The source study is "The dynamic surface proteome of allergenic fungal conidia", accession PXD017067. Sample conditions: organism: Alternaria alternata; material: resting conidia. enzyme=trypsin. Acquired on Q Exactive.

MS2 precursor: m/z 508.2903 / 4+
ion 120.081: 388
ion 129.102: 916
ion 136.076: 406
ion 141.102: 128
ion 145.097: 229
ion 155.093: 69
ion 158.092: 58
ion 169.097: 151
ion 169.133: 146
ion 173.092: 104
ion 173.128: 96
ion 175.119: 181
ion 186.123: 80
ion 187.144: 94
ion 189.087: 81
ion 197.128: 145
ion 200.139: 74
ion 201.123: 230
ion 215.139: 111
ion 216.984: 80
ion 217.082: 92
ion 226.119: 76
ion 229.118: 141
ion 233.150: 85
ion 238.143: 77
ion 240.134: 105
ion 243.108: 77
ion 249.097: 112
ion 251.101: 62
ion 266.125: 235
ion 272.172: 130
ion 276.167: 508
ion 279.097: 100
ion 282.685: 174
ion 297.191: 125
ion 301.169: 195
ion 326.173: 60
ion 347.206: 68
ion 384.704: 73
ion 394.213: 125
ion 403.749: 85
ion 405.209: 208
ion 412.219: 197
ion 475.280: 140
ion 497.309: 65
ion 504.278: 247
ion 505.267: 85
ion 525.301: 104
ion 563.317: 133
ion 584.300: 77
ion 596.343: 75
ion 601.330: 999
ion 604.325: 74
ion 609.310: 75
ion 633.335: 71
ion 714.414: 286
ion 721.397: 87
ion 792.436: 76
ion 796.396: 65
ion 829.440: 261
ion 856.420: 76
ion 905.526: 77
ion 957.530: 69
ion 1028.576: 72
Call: HQKVVEIAPAKDLPVETR
Certainty: possible, 60%
Competing matches: HQKVVELAPAKDLPVETR, unlikely, 35%
Mass alone cannot separate the I and L versions.
Ions assigned (best match):
ion 120.081: 388 ?
ion 129.102: 916 ?
ion 136.076: 406 ?
ion 141.102: 128 internal-AP-CO
ion 145.097: 229 ?
ion 155.093: 69 ?
ion 158.092: 58 y1-NH3
ion 169.097: 151 internal-AP
ion 169.133: 146 internal-PV-CO
ion 173.092: 104 ?
ion 173.128: 96 ?
ion 175.119: 181 y1
ion 186.123: 80 ?
ion 187.144: 94 ?
ion 189.087: 81 ?
ion 197.128: 145 internal-PV
ion 200.139: 74 internal-AK
ion 201.123: 230 internal-VE-CO
ion 215.139: 111 ?
ion 216.984: 80 ?
ion 217.082: 92 ?
ion 226.119: 76 ?
ion 229.118: 141 internal-VE
ion 233.150: 85 ?
ion 238.143: 77 b4-H2O^2
ion 240.134: 105 internal-APA
ion 243.108: 77 ?
ion 249.097: 112 b2-NH3
ion 251.101: 62 ?
ion 266.125: 235 b2
ion 272.172: 130 ?
ion 276.167: 508 y2
ion 279.097: 100 ?
ion 282.685: 174 ?
ion 297.191: 125 internal-PAK
ion 301.169: 195 y5^2
ion 326.173: 60 internal-DLP
ion 347.206: 68 ?
ion 384.704: 73 ?
ion 394.213: 125 ?
ion 403.749: 85 ?
ion 405.209: 208 y3
ion 412.219: 197 internal-PAKD
ion 475.280: 140 b4-H2O
ion 497.309: 65 ?
ion 504.278: 247 y4
ion 505.267: 85 ?
ion 525.301: 104 internal-PAKDL
ion 563.317: 133 y10^2
ion 584.300: 77 y5-NH3
ion 596.343: 75 ?
ion 601.330: 999 y5
ion 604.325: 74 ?
ion 609.310: 75 ?
ion 633.335: 71 ?
ion 714.414: 286 y6
ion 721.397: 87 b6
ion 792.436: 76 ?
ion 796.396: 65 ?
ion 829.440: 261 y7
ion 856.420: 76 ?
ion 905.526: 77 b8
ion 957.530: 69 y8
ion 1028.576: 72 y9